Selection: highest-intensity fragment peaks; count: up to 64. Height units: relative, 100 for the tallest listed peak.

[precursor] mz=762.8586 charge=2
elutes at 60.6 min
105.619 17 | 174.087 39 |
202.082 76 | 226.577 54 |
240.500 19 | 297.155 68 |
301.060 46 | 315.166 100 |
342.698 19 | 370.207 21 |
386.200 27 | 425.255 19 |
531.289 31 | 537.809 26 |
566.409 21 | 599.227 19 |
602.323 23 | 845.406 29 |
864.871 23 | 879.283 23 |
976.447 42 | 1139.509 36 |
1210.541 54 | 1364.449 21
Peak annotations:
b3	315.166
b2	202.082
b3-H2O	297.155
y11	1210.541
y9	976.447
a2	174.087
y10	1139.509
y5	531.289
y8	845.406
b4	386.200
y6	602.323
Suggested sequence: NSIAYMDQANGNVK
P(correct): 99%
PTMs: none
Elemental formula: C63H101N19O23S
Calculated monoisotopic mass: 1523.7038 Da
Error: -0.8 ppm
Species: Rattus norvegicus
Residues the ladder does not order: N1-S2, D7-Q8, N10-K14

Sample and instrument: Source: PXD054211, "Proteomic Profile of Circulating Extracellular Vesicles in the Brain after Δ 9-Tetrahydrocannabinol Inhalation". The sample comes from Rattus norvegicus. The sample: strain: Wistar; material: cerebrospinal fluid extracellular vesicles; extract: size-exclusion EV isolation, RIPA lysis, tryptic digest. Protein digestion was performed with trypsin. Note that the instrument was Q Exactive HF-X.